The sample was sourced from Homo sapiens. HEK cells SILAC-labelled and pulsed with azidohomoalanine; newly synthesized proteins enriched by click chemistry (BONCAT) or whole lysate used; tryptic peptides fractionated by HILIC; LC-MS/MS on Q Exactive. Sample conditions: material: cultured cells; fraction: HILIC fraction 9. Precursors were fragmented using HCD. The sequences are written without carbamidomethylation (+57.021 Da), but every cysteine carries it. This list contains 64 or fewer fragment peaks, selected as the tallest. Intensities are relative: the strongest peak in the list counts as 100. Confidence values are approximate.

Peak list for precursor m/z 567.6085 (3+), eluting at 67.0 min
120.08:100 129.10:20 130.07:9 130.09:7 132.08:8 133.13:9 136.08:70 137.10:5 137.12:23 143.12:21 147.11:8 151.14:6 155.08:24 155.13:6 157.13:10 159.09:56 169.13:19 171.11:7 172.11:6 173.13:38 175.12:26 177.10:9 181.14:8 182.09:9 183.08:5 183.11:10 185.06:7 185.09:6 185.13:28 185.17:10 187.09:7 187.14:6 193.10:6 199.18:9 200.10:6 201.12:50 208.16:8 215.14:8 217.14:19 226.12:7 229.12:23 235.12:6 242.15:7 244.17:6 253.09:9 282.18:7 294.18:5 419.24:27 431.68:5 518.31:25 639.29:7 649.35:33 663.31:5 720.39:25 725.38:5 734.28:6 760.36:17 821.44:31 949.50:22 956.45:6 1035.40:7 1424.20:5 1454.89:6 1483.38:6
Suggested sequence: QAWNDHQTAMVMIR [99%]
Mods: none | Elemental formula: C72H113N23O21S2 | Intensity explained: 28% | Bond coverage: 8 of 13 | Source protein: Cullin-3 (CUL3, Q13618) | Species: Homo sapiens
Peak labels: 159.09 -> immonium W, 172.11 -> a2, 175.12 -> y1, 182.09 -> b2-H2O, 183.08 -> b2-NH3, 200.10 -> b2, 419.24 -> y3, 431.68 -> b7-H2O^2+, 518.31 -> y4, 649.35 -> y5, 720.39 -> y6, 821.44 -> y7, 949.50 -> y8